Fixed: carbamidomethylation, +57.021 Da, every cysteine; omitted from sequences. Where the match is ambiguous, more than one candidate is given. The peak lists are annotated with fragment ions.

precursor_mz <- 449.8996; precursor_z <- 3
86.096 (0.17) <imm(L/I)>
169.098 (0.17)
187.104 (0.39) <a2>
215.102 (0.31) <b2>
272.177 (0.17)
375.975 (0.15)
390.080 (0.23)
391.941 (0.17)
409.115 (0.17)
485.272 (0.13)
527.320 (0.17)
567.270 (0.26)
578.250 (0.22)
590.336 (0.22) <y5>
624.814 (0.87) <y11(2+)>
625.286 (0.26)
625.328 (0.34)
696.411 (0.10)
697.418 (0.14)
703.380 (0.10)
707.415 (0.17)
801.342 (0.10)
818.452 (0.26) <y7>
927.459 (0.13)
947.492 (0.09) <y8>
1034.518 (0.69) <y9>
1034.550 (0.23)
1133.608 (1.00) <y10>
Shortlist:
  VDVSEDLTRGEK: firm, 99%
Modified residues: none
Monoisotopic mass: 1346.6678 Da
Precursor mass error: +6.8 ppm
Cleavages seen: 6 of 11
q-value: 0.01
Precursor neutral mass: 1346.677 Da

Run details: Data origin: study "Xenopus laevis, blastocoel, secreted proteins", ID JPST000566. Sample from Xenopus laevis. The enzyme used for digestion was trypsin.